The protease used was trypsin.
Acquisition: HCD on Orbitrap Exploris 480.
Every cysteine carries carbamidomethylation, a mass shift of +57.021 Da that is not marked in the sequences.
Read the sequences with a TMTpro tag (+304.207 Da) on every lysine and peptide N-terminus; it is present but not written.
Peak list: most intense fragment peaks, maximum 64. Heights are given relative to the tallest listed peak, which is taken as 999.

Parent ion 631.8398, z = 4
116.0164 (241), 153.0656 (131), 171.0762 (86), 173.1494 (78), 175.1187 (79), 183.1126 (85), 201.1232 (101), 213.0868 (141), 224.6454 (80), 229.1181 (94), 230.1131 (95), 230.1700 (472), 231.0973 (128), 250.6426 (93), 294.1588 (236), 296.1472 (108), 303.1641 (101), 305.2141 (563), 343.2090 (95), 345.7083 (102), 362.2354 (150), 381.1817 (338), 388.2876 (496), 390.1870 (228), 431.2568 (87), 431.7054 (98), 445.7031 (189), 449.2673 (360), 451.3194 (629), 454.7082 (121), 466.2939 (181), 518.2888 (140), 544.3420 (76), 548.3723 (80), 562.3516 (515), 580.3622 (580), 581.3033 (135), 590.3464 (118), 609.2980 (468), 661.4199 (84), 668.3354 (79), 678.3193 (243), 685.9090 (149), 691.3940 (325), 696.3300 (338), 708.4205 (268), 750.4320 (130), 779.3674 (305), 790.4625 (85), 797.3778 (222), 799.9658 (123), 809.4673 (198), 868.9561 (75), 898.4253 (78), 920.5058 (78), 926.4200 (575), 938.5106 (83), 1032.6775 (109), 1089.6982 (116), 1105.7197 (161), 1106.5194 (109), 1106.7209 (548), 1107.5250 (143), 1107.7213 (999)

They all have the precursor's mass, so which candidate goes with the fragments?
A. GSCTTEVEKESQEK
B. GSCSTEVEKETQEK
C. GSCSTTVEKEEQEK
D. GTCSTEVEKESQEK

Option B: GSCSTEVEKETQEK.

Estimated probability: 99%
What each peak is: 451.32 y(1), 580.36 y(2), 708.42 y(3), 809.47 y(4), 938.51 y(5), 685.91 y(6) 2+, 750.43 y(7) 2+, 799.97 y(8) 2+, 362.24 b(1), 449.27 b(2), 609.30 b(3), 696.33 b(4), 797.38 b(5), 926.42 b(6), 562.35 y(2)-H2O, 691.39 y(3)-NH3, 345.71 y(3)-H2O 2+, 920.51 y(5)-H2O, 431.26 b(2)-H2O, 678.32 b(4)-H2O, 779.37 b(5)-H2O, 581.30 a(3), 668.34 a(4), 898.43 a(6), 201.12 internal-EV-CO, 213.09 internal-TE-H2O, 229.12 internal-EV, 230.11 internal-TQ, 231.10 internal-TE, 661.42 internal-VEK, 790.46 internal-EVEK, 305.21 whole tag